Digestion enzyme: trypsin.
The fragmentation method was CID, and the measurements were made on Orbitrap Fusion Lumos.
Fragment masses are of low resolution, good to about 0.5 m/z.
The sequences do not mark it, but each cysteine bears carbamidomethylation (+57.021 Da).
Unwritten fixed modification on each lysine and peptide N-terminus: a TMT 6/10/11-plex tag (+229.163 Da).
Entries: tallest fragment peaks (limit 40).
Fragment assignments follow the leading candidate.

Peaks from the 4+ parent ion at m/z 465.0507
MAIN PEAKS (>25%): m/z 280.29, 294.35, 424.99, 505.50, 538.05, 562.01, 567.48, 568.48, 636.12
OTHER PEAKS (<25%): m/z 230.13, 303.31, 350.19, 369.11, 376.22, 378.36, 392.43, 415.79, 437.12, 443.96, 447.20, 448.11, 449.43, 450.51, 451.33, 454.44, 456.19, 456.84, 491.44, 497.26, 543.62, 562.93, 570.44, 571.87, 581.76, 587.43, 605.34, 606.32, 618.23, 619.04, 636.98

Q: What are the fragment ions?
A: 369.11 y3, 424.99 y7 2+, 538.05 y9 2+, 636.12 y11 2+, 294.35 b1 2+, 392.43 b3 2+, 505.50 b5 2+, 605.34 y5-NH3, 562.01 b6 2+ or b11 3+, 606.32 y5-NH3 M+1

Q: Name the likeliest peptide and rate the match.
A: KPVPEILPRPPR, good, 90%

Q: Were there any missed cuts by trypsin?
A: None.

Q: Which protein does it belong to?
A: Voltage-dependent L-type calcium channel subunit alpha-1S (Cacna1s, Q02789), residues 18 to 29.